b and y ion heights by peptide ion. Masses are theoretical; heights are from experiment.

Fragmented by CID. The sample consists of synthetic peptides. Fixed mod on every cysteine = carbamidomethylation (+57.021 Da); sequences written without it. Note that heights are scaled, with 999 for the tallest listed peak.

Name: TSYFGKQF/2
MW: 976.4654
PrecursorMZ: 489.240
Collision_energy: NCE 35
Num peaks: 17
166.086 314 y1
189.087 351 b2
294.145 92 y2
313.668 19 y5(2+)
352.150 222 b3
395.200 647 y6(2+)
406.701 130 b7(2+)
422.240 74 y3
438.716 55 y7(2+)
479.261 740 y4
499.219 130 b4
556.240 55 b5
626.330 999 y5
684.335 204 b6
789.393 980 y6
812.394 796 b7
876.425 37 y7

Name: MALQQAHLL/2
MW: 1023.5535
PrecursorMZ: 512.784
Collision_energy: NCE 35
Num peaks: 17
203.085 460 b2
245.186 100 y2
316.169 390 b3
355.203 30 y6(2+)
382.245 470 y3
390.695 200 b7(2+)
411.745 999 y7(2+)
444.228 290 b4
447.237 909 b8(2+)
453.282 480 y4
572.286 220 b5
581.341 729 y5
643.323 200 b6
709.399 699 y6
780.382 230 b7
822.483 849 y7
893.520 340 y8

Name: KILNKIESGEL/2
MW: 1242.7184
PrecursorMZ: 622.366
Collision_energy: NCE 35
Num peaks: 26
242.186 80 b2
261.145 80 y2
318.166 30 y3
355.270 130 b3
355.750 50 b6(2+)
388.213 60 y7(2+)
405.198 100 y4
420.271 20 b7(2+)
445.235 10 y8(2+)
463.787 30 b8(2+)
469.313 110 b4
492.298 110 b9(2+)
534.241 260 y5
556.819 999 b10(2+)
558.319 70 y10(2+)
597.408 220 b5
647.325 90 y6
710.492 270 b6
775.420 160 y7
839.535 480 b7
889.463 350 y8
926.567 130 b8
983.588 180 b9
1002.547 929 y9
1112.631 60 b10
1115.631 509 y10

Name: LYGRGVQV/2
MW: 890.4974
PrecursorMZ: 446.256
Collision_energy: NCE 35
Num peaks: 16
246.145 120 y2
277.155 240 b2
308.182 30 y6(2+)
323.687 30 b6(2+)
334.176 30 b3
345.213 50 y3
387.716 999 b7(2+)
389.714 460 y7(2+)
402.235 170 y4
490.277 30 b4
547.299 10 b5
558.336 20 y5
615.357 869 y6
646.367 360 b6
774.426 170 b7
778.421 120 y7

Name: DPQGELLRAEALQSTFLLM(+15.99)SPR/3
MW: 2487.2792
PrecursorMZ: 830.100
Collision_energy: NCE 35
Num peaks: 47
272.172 60 y2
341.146 20 b3
359.204 330 y3
440.241 20 y7(2+)
455.243 30 b8(2+)
490.765 20 y8(2+)
506.239 330 y4
527.210 20 b5
534.281 20 y9(2+)
555.283 70 b10(2+)
590.801 180 b11(2+)
598.311 70 y10(2+)
619.323 460 y5
640.294 50 b6
647.344 430 b12(2+)
654.853 50 y11(2+)
690.371 60 y12(2+)
711.373 519 b13(2+)
732.407 350 y6
753.378 110 b7
754.889 480 b14(2+)
790.411 30 y14(2+)
805.413 250 b15(2+)
868.462 50 y15(2+)
878.947 160 b16(2+)
879.476 559 y7
909.479 60 b8
925.004 40 y16(2+)
935.489 699 b17(2+)
980.523 220 y8
981.546 150 y17(2+)
992.031 639 b18(2+)
1046.067 30 y18(2+)
1065.549 999 b19(2+)
1067.555 290 y9
1074.578 70 y19(2+)
1109.559 450 b10
1138.607 20 y20(2+)
1157.591 50 b21(2+)
1180.596 120 b11
1187.133 20 y21(2+)
1195.614 110 y10
1293.680 100 b12
1308.698 20 y11
1379.735 20 y12
1421.738 50 b13
1609.818 10 b15

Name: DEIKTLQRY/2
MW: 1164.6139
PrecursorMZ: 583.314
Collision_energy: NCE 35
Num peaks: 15
245.077 260 b2
338.182 60 y2
358.161 80 b3
404.737 260 y6(2+)
461.279 749 y7(2+)
466.241 150 y3
486.256 20 b4
492.777 220 b8(2+)
525.801 190 y8(2+)
579.325 50 y4
680.373 999 y5
700.388 30 b6
808.468 370 y6
828.446 10 b7
921.552 60 y7

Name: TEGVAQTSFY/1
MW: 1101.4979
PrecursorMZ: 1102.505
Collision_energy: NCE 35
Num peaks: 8
458.225 38 b5
517.229 57 y4
586.283 264 b6
645.288 189 y5
687.331 264 b7
716.325 19 y6
774.363 320 b8
921.431 999 b9

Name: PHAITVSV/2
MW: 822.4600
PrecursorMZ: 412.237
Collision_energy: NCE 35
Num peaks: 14
118.086 30 y1
205.118 769 y2
235.119 40 b2
304.187 80 y3
306.156 30 b3
310.182 20 b6(2+)
353.698 320 b7(2+)
405.234 20 y4
419.240 140 b4
518.318 30 y5
520.288 120 b5
589.356 20 y6
619.356 999 b6
706.388 500 b7

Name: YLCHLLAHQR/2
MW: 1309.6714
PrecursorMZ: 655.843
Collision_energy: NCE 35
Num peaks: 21
277.155 60 b2
303.178 140 y2
344.168 10 b5(2+)
369.224 30 y6(2+)
437.185 250 b3
437.754 80 y7(2+)
440.236 390 y3
504.758 20 b8(2+)
511.274 679 y4
517.769 869 y8(2+)
568.787 50 b9(2+)
574.244 370 b4
624.358 999 y5
687.328 410 b5
737.442 529 y6
800.412 370 b6
871.449 270 b7
874.501 569 y7
1008.508 190 b8
1034.531 250 y8
1136.567 90 b9

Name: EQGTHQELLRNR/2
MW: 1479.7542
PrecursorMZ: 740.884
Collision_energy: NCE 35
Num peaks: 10
289.162 48 y2
533.299 95 y8(2+)
553.237 48 b5
583.823 48 y9(2+)
612.334 190 y10(2+)
653.829 143 b11(2+)
671.431 190 y5
676.363 999 y11(2+)
810.338 95 b7
1306.650 95 b11